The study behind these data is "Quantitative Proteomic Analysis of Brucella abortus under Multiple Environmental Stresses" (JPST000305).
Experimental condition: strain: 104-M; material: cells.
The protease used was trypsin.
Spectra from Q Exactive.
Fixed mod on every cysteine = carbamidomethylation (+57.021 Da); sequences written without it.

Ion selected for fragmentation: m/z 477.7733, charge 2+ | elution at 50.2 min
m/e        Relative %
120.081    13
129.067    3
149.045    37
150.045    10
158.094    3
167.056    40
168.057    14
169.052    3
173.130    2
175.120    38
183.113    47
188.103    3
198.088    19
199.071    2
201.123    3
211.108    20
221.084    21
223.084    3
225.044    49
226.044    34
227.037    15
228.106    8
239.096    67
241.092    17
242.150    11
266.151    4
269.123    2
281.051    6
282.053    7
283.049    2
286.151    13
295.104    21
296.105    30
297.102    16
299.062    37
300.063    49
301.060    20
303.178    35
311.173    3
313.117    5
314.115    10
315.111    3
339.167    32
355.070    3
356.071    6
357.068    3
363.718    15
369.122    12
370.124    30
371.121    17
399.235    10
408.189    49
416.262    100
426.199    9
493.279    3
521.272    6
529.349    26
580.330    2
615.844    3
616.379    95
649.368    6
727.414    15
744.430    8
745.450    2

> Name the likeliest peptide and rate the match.
[Gln->pyro-Glu]-QVQSILQR (99%)

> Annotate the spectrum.
m/z 158.094: y1-NH3
m/z 173.130: internal-SI-CO
m/z 175.120: y1
m/z 183.113: a2
m/z 201.123: internal-SI
m/z 211.108: b2
m/z 242.150: internal-LQ
m/z 286.151: y2-NH3
m/z 303.178: y2
m/z 311.173: a3
m/z 339.167: b3
m/z 363.718: y6-H2O²⁺
m/z 399.235: y3-NH3
m/z 408.189: b4-H2O
m/z 416.262: y3
m/z 426.199: b4
m/z 521.272: b5-H2O
m/z 529.349: y4
m/z 616.379: y5
m/z 727.414: y6-NH3

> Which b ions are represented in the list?
b2, b3 and b4.

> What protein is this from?
ATP synthase subunit beta (atpD, Q57B88), residues 416 to 423.